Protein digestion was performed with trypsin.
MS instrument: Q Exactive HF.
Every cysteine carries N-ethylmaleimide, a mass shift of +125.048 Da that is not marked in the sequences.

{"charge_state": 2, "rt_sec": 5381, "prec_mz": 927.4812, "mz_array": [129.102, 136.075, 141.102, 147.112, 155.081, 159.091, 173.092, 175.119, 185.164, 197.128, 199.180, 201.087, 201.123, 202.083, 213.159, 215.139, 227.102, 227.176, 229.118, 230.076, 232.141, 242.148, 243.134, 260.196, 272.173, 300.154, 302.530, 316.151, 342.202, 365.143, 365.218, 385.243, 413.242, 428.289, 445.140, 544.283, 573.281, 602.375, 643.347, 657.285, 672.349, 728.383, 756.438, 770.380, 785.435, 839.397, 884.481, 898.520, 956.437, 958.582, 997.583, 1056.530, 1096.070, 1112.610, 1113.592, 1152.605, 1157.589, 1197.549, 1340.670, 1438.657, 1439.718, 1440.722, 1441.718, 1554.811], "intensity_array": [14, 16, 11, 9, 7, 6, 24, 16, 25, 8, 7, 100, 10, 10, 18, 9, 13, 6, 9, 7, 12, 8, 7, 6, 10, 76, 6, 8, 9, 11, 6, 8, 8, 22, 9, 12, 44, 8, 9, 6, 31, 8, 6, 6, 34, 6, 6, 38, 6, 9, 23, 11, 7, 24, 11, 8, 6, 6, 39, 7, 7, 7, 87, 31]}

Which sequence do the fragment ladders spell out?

Precursor m/z 927.4812, charge 2+, neutral mass 1852.948 Da.

y ions, from the C-terminus, starting at water plus a proton (19.018):
y1 175.119: +156.101 = R
y2 232.141: +57.022 = G
y4 573.281: +341.140 = possibly C(+125.05) + L/I (order not shown)
y5 672.349: +99.068 = V
y6 785.435: +113.086 = L/I
y7 898.520: +113.085 = L/I
y8 997.583: +99.063 = V
y9 1112.610: +115.027 = D
y10 1340.670: +228.060 = C(+125.05)
y11 1441.718: +101.048 = T
y12 1554.811: +113.093 = L/I
Remaining mass between the last y ion and MH+: 299.14 = possibly L/I + W (order not shown)

Stepping through the b ions from the N-terminus, beginning from a proton (1.007):
b2 201.087: +200.080 = possibly A + E (order not shown)
b3 300.154: +99.067 = V
b4 413.242: +113.088 = L/I
b ion 956.437: +543.195 = an unassigned stretch

These steps get as far as [gap 200.080]VLTCDVLLV[gap 341.140]GR, leaving the gaps open. Mass does not tell L from I, so L stands for either.

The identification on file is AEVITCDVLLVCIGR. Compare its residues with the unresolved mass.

200.080: AE, 200.080 by calculation
341.140: C[+125.0477]I, 341.141 by calculation
Calculated mass 1852.943 Da; observed 1852.948 Da.

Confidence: 0.99
Matched peaks:
a2 173.09
y1 175.12
internal VI-CO 185.16
internal IT-H2O 197.13
internal LL-CO 199.18
b2 201.09
internal EV-CO 201.12
internal VI 213.16
internal IT 215.14
internal LL 227.18
internal EV 229.12
y2 232.14
b3 300.15
internal EVI 342.20
a4 385.24
b4 413.24
internal TCD 445.14
y4 573.28
y5 672.35
y6 785.44
y7 898.52
b8 956.44
y8 997.58
y9 1112.61
y10 1340.67
y11 1441.72
y12 1554.81